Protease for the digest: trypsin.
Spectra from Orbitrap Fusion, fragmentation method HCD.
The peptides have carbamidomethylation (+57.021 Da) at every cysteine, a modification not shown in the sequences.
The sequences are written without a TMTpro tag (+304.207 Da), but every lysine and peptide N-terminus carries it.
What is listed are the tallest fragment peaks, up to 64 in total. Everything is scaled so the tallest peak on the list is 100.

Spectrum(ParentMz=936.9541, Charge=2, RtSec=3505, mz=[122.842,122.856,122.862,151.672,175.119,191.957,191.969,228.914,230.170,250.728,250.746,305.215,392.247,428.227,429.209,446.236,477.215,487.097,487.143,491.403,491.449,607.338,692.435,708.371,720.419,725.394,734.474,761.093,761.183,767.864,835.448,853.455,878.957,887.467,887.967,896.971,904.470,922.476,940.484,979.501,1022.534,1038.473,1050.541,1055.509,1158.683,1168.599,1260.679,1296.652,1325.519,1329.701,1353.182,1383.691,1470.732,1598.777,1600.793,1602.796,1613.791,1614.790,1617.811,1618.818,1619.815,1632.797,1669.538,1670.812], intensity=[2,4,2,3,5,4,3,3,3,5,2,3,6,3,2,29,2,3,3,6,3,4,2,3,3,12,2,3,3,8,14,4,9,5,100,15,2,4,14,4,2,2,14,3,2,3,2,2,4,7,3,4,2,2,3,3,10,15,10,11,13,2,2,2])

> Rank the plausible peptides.
SSQLDSGAPLS[Phospho]PSSR (confidence 99%)

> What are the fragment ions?
887.967 -> parent-H3PO4^2; 446.236 -> y4; 940.484 -> y10-H3PO4; 1050.541 -> b8; 835.448 -> b5; 725.394 -> y7-H3PO4; 1329.701 -> b11-H3PO4; 392.247 -> b1; 175.119 -> y1; 979.501 -> b7; 1383.691 -> y14-H3PO4; 607.338 -> b3; 922.476 -> b6; 853.455 -> y9-H3PO4; 1168.599 -> y12-H3PO4; 305.215 -> cleaved tag; 428.227 -> y4-H2O; 720.419 -> b4; 1055.509 -> y11-H3PO4; 1038.473 -> y10; 1260.679 -> b10; 904.470 -> b6-H2O; 1296.652 -> y13-H3PO4; 429.209 -> y4-NH3

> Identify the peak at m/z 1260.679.
m/z 1260.679 is due to b10, that is, the first 10 residues (SSQLDSGAPL), charge 1+.